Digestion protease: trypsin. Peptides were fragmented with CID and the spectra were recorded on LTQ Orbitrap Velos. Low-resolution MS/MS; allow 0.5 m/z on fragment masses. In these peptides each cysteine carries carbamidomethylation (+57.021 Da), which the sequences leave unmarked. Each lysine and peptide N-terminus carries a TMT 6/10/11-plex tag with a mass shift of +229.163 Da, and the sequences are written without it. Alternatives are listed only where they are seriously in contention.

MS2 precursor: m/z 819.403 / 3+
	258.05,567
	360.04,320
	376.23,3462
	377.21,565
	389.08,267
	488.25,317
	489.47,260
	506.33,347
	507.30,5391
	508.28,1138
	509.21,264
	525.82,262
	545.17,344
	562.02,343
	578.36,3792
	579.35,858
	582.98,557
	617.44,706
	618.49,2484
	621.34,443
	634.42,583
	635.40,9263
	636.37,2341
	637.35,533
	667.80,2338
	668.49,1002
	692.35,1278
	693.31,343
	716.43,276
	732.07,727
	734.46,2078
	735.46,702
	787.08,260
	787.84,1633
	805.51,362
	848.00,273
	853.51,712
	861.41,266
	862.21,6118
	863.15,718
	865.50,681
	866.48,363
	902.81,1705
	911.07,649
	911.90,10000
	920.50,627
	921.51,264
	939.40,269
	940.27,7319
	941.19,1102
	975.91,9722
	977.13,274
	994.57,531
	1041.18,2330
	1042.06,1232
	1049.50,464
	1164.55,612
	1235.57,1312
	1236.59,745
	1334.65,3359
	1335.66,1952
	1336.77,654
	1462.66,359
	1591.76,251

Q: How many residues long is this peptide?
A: Number of residues: 18.

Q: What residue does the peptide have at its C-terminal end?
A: Lysine [K].

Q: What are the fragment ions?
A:
  376.23 y1 +K
  507.30 y2 +M
  578.36 y3 +A
  635.40 y4 +G
  734.46 y5 +V
  865.50 y6 +M
  994.57 y7 +E
  562.02 y8^2 +Q
  621.34 b3 +MME
  692.35 b4 +A
  805.51 b5 +L
  920.50 b6 +D
  1049.50 b7 +E
  1164.55 b8 +D
  1235.57 b9 +A
  618.49 b9^2
  1334.65 b10 +V
  667.80 b10^2
  1462.66 b11 +Q
  732.07 b11^2
  1591.76 b12 +E
  862.21 b13^2 +M
  911.90 b14^2 +V
  940.27 b15^2 +G
  975.91 b16^2 +A
  1041.18 b17^2 +M
  617.44 y4-18
  716.43 y5-18
  787.84 b12-18^2 or b12-17^2
  902.81 b14-18^2 or b14-17^2
  377.21 y1 13C
  508.28 y2 13C
  579.35 y3 13C
  636.37 y4 13C
  693.31 b4 13C
  735.46 y5 13C
  866.48 y6 13C
  921.51 b6 13C
  1236.59 b9 13C
  1335.66 b10 13C

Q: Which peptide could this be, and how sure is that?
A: MMEALDEDAVQEMVGAMK - high, 99%

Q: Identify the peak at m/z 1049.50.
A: The peak at m/z 1049.50 is assigned to b7, which represents the first 7 residues (MMEALDE), charge 1+.

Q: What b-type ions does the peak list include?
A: b3, b4, b5, b6, b7, b8, b9, b10, b11, b12, b13, b14, b15, b16 and b17.